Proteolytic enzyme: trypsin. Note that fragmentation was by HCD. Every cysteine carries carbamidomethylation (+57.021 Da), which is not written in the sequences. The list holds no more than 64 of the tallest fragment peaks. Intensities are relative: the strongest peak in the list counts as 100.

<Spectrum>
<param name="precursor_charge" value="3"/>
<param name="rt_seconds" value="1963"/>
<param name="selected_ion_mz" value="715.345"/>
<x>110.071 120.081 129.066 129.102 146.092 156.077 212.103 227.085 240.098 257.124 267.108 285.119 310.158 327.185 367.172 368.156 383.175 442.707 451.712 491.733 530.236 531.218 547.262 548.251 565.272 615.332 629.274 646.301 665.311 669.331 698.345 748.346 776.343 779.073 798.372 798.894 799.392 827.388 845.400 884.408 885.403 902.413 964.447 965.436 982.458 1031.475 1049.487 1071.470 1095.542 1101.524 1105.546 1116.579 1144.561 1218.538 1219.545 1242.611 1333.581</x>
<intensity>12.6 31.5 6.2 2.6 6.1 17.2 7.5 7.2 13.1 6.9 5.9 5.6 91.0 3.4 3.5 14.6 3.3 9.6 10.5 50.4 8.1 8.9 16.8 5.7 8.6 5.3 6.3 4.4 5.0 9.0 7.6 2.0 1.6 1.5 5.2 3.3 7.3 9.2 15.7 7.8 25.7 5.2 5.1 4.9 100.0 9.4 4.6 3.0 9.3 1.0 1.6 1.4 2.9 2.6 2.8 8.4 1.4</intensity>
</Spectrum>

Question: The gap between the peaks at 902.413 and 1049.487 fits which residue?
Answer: The match is phenylalanine (F): gap 147.074, residue mass 147.068.

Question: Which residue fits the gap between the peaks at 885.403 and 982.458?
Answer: A residue mass of 97.053, that of proline (P), matches the observed gap of 97.055.

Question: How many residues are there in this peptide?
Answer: Its length is 15 residues.

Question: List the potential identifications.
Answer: QQQYK[Biotin]FLPSELRDEH (90%)

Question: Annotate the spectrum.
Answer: {"imm H": 110.071, "imm F": 120.081, "y1": 156.077, "b2-NH3": 240.098, "b2": 257.124, "y2-H2O": 267.108, "y2": 285.119, "b3-H2O": 367.172, "b3-NH3": 368.156, "b5-H2O 2+": 442.707, "b5 2+": 451.712, "y8 2+": 491.733, "b4-H2O": 530.236, "b4-NH3": 531.218, "b4": 548.251, "internal K[Biotin]FL": 615.332, "internal QYK[Biotin]": 646.301, "b9-NH3 2+": 665.311, "y5": 669.331, "internal PSELRD": 698.345, "y6": 798.372, "y11 2+": 798.894, "b5-H2O": 884.408, "y7": 885.403, "b5": 902.413, "y8-H2O": 964.447, "y8-NH3": 965.436, "y8": 982.458, "b6-H2O": 1031.475, "b6": 1049.487, "y9": 1095.542, "b7-H2O": 1144.561, "y10": 1242.611}

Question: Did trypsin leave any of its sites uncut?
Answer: The missed-cleavage count is 1, with no cut after R12.

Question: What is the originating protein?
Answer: Talin-1 (TLN1, Q9Y490), residues 2527 to 2541.

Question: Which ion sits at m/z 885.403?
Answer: The ion y7 accounts for m/z 885.403: the last 7 residues (SELRDEH), charge 1+.